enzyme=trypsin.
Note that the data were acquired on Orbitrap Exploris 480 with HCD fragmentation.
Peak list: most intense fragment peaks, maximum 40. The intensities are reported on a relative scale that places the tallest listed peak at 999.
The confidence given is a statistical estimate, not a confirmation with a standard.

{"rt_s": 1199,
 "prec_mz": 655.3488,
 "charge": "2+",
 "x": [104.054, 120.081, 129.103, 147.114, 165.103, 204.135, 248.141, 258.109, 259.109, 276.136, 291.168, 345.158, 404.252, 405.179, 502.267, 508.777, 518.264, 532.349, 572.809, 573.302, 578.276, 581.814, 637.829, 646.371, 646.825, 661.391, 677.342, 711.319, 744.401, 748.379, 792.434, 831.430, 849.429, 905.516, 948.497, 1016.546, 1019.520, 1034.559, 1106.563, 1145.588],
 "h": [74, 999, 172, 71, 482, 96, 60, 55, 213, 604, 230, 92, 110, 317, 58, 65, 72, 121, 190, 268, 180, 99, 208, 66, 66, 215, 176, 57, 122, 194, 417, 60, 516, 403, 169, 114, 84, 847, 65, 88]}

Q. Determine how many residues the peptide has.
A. It has 11 residues.

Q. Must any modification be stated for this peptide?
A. Modifications to report: none.

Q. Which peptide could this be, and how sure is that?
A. FQELMEKISGK
Certainty: very high
Other contenders: none

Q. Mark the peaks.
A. y1 = 147.114 | y2 = 204.135 | y3 = 291.168 | y4 = 404.252 | y5 = 532.349 | y6 = 661.391 | y7 = 792.434 | y8 = 905.516 | y9 = 1034.559 | y10++ = 581.814 | b2 = 276.136 | b3 = 405.179 | b4 = 518.264 | b8 = 1019.520 | b9 = 1106.563 | y1-H2O = 129.103 | y9-H2O = 1016.546 | y9-H2O++ = 508.777 | y10-H2O++ = 572.809 | y10-NH3++ = 573.302 | b2-NH3 = 259.109 | a2 = 248.141 | QE internal = 258.109 | imm(M) = 104.054 | imm(F) = 120.081
Likely also present: FGGTVTAVSMGGAR/2 at m/z 655.83, with y6 = 578.276 | y7 = 677.342 | y8 = 748.379 | y9 = 849.429 | y10 = 948.497